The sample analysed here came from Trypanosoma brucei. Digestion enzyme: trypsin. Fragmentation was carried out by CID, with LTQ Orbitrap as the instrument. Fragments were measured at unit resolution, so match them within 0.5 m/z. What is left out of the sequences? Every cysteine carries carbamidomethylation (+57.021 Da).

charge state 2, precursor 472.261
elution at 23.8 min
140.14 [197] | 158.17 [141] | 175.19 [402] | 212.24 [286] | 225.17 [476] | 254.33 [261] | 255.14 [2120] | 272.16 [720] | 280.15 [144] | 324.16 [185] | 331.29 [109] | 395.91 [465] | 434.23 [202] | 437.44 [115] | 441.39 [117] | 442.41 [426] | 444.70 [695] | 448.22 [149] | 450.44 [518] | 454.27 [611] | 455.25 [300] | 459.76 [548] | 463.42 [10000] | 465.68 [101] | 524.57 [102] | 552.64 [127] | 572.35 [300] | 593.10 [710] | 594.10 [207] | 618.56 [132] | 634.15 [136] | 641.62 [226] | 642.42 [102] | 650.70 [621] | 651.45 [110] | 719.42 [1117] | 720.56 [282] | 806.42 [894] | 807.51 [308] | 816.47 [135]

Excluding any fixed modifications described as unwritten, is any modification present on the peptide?
Negative.

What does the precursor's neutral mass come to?
That works out to 942.507 Da: (m/z − 1.00728) × 2.

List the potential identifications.
1) HSFLQVGR (99%)

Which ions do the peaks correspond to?
  175.19 y1
  572.35 y5
  719.42 y6
  806.42 y7
  225.17 b2
  463.42 prec-18(2+)
  720.56 y6 isotope
  807.51 y7 isotope

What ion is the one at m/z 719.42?
The ion observed at m/z 719.42 is y6. It represents the last 6 residues (FLQVGR), charge 1+.

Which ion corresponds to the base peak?
The peak at m/z 463.42 belongs to prec-18(2+), i.e. the whole peptide after loss of water.

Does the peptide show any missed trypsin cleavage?
None present.